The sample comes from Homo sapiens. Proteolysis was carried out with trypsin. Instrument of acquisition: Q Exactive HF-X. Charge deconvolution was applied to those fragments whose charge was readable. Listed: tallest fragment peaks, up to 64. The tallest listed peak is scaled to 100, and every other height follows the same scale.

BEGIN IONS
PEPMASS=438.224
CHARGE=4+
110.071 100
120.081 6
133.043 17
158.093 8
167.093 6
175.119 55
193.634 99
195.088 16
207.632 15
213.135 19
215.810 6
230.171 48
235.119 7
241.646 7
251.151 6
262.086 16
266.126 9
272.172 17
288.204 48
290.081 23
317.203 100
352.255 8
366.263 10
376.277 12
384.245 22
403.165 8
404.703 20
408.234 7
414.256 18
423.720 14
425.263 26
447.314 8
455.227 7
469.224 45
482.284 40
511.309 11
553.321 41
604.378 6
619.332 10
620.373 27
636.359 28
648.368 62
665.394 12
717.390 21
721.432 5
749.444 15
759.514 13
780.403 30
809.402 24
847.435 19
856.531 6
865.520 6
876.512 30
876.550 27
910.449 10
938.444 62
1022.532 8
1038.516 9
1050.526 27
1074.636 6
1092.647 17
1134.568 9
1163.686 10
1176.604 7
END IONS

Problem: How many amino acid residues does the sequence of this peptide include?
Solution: It has 13 residues.

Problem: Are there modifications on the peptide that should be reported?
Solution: Yes, specifically a TMT 6/10/11-plex tag on the N-terminus, carbamidomethylation on C5 and oxidation on M8.

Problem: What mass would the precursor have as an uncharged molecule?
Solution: The neutral mass is 1748.867 Da, from (m/z − 1.00728) × 4.

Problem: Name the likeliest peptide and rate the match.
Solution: {"[+229.1629]-SPPHC[+57.0215]ELM[+15.9949]AGHLR": 0.99}

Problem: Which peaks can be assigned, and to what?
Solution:
y1: 175.119
y2: 288.204
y3: 425.263
y3++: 213.135
y4: 482.284
y4++: 241.646
y5: 553.321
b1: 317.203
b2: 414.256
b3: 511.309
b4: 648.368
b5++: 404.703
b6++: 469.224
b7: 1050.526
y1-NH3: 158.093
y3-NH3: 408.234
y6-CH4SO: 636.359
y7-CH4SO: 749.444
y9-CH4SO: 1038.516
a4: 620.373
a7: 1022.532
internal GH-CO: 167.093
internal GH: 195.088
internal PH: 235.119
internal HL: 251.151
internal C[+57.0215]E-CO: 262.086
internal AGH: 266.126
internal C[+57.0215]E: 290.081
internal C[+57.0215]EL: 403.165
immonium H: 110.071
immonium C(cam): 133.043
whole tag: 230.171

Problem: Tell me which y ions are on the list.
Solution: y1, y2, y3, y4 and y5.